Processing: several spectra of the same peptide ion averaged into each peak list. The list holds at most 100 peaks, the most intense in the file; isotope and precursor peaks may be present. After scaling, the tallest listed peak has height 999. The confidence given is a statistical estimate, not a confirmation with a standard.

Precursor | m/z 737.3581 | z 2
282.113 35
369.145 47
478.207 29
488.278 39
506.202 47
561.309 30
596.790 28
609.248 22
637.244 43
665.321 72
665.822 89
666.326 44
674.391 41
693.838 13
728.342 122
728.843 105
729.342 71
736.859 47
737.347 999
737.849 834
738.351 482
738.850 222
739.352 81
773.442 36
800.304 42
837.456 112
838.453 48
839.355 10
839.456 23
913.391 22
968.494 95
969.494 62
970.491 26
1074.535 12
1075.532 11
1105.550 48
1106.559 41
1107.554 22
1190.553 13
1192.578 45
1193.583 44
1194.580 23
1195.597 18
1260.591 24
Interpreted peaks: b3 = 282.113; b4 = 369.145; a5 = 478.207; b5 = 506.202; y4 = 561.309; y9++ = 596.790; a6 = 609.248; b6 = 637.244; y10++ = 665.321; y10++ iso1 = 665.822; y10++ iso2 = 666.326; y5 = 674.391; y11++ = 693.838; precursor-H2O++ = 728.342; precursor-H2O++ iso1 = 728.843; precursor-H2O++ iso2 = 729.342; precursor++ = 737.347; precursor++ iso1 = 737.849; precursor++ iso2 = 738.351; precursor++ iso3 = 738.850; b7 = 800.304; y6 = 837.456; y6 iso1 = 838.453; y6 iso2 = 839.456; b8 = 913.391; y7 = 968.494; y7 iso1 = 969.494; y7 iso2 = 970.491; y8 = 1105.550; y8 iso1 = 1106.559; y8 iso2 = 1107.554; y9 = 1192.578; y9 iso1 = 1193.583; y9 iso2 = 1194.580; y9 iso3 = 1195.597
Plausible peptides: {"SGHSHMYLC[+57.0215]LLR": "near certain, 99%"}
Modified residues: carbamidomethylation on C9
Chemical formula: C63H100N20O17S2
Calculated monoisotopic mass: 1472.7017 Da
Backbone bonds with an ion: 8 of 11
Order taken from the database: C9-R12

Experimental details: Biological source: Zea mays. Fragmentation mode: CID.